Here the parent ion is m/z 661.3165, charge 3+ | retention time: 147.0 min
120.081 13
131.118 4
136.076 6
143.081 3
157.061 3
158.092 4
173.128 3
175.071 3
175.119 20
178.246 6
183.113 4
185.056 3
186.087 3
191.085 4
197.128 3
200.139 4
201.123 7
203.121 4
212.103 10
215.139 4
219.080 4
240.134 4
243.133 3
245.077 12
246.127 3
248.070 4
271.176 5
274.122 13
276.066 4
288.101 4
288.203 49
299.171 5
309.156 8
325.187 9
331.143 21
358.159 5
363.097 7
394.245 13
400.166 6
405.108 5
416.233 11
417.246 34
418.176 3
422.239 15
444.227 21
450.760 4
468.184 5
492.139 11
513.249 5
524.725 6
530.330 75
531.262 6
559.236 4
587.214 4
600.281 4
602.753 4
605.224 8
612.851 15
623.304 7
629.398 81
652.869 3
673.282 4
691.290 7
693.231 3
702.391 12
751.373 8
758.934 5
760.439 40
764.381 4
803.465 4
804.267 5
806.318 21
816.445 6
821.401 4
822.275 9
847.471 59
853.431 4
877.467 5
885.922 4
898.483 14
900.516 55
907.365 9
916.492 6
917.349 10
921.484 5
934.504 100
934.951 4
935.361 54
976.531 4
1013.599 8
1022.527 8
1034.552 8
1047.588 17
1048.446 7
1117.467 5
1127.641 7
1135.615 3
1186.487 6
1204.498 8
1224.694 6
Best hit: IC[Carbamidomethyl]GISC[Carbamidomethyl]DELSSMVLELR - 99%
Monoisotopic mass: 1980.9319 Da
Precursor mass error: -2.1 ppm
Intensity explained: 67%
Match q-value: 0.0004
Protein match: Thrombospondin-1 (THBS1, P07996)
Residues: 269-285
Organism: Homo sapiens
Measured neutral mass: 1980.928 Da
Termini: one end was not made by the enzyme
Marked peaks: {"157.061": "internal SS-18", "158.092": "y1-17", "173.128": "internal IS-28", "175.071": "internal SS", "175.119": "y1", "183.113": "internal IS-18", "191.085": "internal SM-28", "201.123": "internal IS", "215.139": "internal EL-28", "219.080": "internal SM", "243.133": "internal EL", "245.077": "internal DE", "246.127": "a2", "248.070": "internal SC[Carbamidomethyl]", "271.176": "y2-17", "274.122": "b2", "276.066": "internal C[Carbamidomethyl]D", "288.203": "y2", "331.143": "b3", "358.159": "internal DEL", "363.097": "internal SC[Carbamidomethyl]D", "405.108": "internal C[Carbamidomethyl]DE", "416.233": "a4", "417.246": "y3", "418.176": "internal C[Carbamidomethyl]GIS", "444.227": "b4", "492.139": "internal SC[Carbamidomethyl]DE", "513.249": "b5-18", "530.330": "y4", "531.262": "b5", "629.398": "y5", "673.282": "b6-18", "691.290": "b6", "760.439": "y6", "806.318": "b7", "847.471": "y7", "907.365": "a8", "916.492": "y8-18", "917.349": "b8-18", "934.504": "y8", "935.361": "b8", "1047.588": "y9", "1048.446": "b9", "1117.467": "b10-18", "1204.498": "b11-18"}

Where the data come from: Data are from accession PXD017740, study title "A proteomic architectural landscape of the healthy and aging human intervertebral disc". The analysed material came from Homo sapiens. Protease used: trypsin. Recorded with HCD fragmentation (instrument: Orbitrap Fusion Lumos).